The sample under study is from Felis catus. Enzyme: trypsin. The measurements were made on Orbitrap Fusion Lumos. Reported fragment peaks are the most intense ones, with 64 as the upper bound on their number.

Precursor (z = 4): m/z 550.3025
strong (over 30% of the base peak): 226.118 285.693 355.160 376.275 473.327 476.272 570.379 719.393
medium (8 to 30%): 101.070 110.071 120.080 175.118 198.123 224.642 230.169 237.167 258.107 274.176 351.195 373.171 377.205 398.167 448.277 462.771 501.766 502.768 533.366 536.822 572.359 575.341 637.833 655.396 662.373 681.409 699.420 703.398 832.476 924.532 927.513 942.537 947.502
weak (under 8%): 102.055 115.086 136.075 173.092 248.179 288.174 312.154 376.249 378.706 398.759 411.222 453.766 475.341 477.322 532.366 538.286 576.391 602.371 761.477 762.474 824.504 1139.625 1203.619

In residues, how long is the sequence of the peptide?
A total of 17 residues.

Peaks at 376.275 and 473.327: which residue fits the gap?
Gap of 97.052 observed, consistent with residue mass 97.053 for proline (P).

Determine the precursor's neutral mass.
The calculation (m/z − 1.00728) × 4 returns 2197.181 Da.

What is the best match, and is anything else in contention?
#1 (+229.16)-M(+15.99)VVSGLDGAQAPQEPPK(+229.16) [0.99]

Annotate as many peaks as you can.
* 376.28 = y1
* 473.33 = y2
* 237.17 = y2(2+)
* 570.38 = y3
* 285.69 = y3(2+)
* 699.42 = y4
* 924.53 = y6
* 462.77 = y6(2+)
* 377.21 = b1
* 476.27 = b2
* 575.34 = b3
* 662.37 = b4
* 719.39 = b5
* 832.48 = b6
* 947.50 = b7
* 1203.62 = b10
* 681.41 = y4-18
* 453.77 = y6-18(2+)
* 655.40 = b5-64
* 1139.63 = b10-64
* 448.28 = a2
* 198.12 = internal PQ-28
* 226.12 = internal PQ
* 258.11 = internal QE
* 355.16 = internal PQE
* 373.17 = internal SGLD
* 101.07 = Q immonium
* 102.06 = E immonium
* 230.17 = whole tag

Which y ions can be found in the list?
y1, y2, y3, y4 and y6.

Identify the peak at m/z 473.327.
The ion observed at m/z 473.327 is y2. It represents the last 2 residues (PK), charge 1+.

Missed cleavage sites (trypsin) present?
There are none.

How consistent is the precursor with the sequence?
The m/z should be 550.3027 in theory, so the error is -0.4 ppm.